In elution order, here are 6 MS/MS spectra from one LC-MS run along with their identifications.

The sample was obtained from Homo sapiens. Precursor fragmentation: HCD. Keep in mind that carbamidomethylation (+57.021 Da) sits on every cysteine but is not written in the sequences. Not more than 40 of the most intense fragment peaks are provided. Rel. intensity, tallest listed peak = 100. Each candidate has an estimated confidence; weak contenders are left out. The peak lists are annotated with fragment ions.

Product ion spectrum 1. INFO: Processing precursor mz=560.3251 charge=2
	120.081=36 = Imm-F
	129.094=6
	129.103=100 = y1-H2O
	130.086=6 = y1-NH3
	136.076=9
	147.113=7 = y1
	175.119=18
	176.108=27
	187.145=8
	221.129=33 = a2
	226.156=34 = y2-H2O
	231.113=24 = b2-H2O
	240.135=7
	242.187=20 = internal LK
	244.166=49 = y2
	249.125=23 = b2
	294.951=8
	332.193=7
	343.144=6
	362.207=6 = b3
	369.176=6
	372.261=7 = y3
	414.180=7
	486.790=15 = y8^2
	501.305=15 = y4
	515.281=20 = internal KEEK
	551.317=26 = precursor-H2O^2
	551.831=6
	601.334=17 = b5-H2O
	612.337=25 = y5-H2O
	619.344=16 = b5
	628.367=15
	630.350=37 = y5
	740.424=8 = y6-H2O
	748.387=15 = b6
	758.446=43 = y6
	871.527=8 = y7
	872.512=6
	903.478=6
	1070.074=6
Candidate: FTLKEEKPK
Certainty: high
Mods: none | Theoretical neutral mass: 1118.6336 Da | Precursor mass error: +1.9 ppm | Explained intensity: 80% | Bond coverage: 8 of 8 | From protein: ADP-ribosylation factor-like protein 6-interacting protein 1 (ARL6IP1, Q15041) | Residues the ladder does not order: none

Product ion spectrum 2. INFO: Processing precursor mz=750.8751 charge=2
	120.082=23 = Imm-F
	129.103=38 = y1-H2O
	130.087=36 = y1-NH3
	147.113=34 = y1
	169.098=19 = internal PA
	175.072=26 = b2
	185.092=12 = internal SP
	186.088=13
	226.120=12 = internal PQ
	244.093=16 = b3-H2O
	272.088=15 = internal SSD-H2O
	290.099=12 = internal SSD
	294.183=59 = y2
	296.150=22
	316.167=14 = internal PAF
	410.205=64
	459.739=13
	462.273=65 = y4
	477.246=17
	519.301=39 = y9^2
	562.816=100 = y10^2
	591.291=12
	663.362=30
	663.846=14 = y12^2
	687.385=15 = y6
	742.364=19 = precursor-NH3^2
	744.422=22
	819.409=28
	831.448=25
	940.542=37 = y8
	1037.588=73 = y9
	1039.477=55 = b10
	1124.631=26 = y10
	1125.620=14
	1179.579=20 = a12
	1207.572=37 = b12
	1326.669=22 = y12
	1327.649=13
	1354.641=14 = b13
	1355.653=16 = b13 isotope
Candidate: SSSDSPPRPQPAFK
Certainty: high
Mods: none | Theoretical neutral mass: 1499.7369 Da | Precursor mass error: -0.8 ppm | Explained intensity: 76% | Bond coverage: 8 of 13 | From protein: Reticulon-4 (RTN4, Q9NQC3) | Residues the ladder does not order: S3-D4, P7-R8, P9-Q10, P11-A12

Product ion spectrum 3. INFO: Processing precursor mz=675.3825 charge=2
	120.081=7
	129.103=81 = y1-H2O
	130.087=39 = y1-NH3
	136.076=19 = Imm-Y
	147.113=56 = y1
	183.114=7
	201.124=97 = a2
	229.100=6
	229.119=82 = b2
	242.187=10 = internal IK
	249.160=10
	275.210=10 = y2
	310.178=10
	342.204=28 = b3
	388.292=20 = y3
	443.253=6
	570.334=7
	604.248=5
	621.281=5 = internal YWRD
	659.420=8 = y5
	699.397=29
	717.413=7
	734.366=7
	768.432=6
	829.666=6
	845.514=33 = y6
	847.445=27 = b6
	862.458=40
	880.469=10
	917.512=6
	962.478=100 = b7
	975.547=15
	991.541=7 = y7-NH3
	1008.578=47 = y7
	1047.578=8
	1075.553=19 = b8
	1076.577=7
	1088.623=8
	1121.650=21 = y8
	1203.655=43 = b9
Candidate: DLLYWRDIKK
Certainty: high
Mods: none | Theoretical neutral mass: 1348.7503 Da | Precursor mass error: +0.1 ppm | Explained intensity: 79% | Bond coverage: 8 of 9 | From protein: Reticulon-4 (RTN4, Q9NQC3) | Residues the ladder does not order: D1-L2

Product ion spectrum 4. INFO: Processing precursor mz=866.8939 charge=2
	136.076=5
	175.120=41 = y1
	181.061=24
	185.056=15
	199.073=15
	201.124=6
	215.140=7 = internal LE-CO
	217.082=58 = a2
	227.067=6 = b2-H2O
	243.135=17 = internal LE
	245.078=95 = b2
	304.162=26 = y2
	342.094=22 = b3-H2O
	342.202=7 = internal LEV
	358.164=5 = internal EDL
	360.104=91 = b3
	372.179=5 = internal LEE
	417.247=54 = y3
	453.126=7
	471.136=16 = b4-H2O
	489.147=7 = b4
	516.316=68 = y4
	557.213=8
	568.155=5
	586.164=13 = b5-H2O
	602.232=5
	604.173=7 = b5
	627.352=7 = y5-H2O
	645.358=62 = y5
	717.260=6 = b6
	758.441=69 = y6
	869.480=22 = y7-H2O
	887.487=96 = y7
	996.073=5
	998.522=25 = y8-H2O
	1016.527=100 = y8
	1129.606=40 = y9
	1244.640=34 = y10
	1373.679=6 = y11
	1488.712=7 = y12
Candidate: DEDEDLEELEVLER
Certainty: high
Mods: none | Theoretical neutral mass: 1731.7687 Da | Precursor mass error: +2.6 ppm | Explained intensity: 92% | Bond coverage: 12 of 13 | From protein: Reticulon-4 (RTN4, Q9NQC3) | Residues the ladder does not order: D1-E2

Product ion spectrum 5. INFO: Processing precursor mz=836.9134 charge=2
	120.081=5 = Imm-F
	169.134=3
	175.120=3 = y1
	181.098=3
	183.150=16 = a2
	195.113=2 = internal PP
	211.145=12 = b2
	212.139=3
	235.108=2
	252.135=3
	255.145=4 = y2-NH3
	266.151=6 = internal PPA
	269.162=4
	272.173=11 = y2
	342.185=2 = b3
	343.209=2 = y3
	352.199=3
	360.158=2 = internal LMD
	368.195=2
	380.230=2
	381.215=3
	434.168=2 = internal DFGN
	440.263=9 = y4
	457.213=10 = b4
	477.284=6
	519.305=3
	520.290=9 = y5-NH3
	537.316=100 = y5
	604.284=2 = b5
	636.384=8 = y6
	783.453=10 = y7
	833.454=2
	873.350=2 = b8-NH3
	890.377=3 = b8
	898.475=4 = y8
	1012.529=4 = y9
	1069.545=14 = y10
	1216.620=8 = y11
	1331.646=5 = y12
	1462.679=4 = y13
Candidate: PLMDFGNDFVPPAPR
Certainty: high
Mods: none | Theoretical neutral mass: 1671.8079 Da | Precursor mass error: +2.6 ppm | Explained intensity: 87% | Bond coverage: 13 of 14 | From protein: Reticulon-4 (RTN4, Q9NQC3) | Residues the ladder does not order: P1-L2

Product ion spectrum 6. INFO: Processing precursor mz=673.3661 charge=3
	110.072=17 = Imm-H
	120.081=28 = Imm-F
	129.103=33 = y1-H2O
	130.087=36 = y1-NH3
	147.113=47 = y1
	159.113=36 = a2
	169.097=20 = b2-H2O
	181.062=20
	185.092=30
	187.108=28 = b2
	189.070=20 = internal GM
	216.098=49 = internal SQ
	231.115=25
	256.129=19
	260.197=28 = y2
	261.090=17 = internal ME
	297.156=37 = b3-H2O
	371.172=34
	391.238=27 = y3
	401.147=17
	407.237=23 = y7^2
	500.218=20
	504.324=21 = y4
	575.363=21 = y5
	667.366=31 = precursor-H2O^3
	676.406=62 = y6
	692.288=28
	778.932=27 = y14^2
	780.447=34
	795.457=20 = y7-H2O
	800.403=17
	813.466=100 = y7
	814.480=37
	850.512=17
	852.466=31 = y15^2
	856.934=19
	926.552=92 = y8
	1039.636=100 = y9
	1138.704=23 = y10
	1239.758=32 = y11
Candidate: VSQFGMETVILHTALMLK
Certainty: high
Mods: none | Theoretical neutral mass: 2017.0740 Da | Precursor mass error: +1.2 ppm | Explained intensity: 76% | Bond coverage: 14 of 17 | Residues the ladder does not order: V1-S2, G5-E7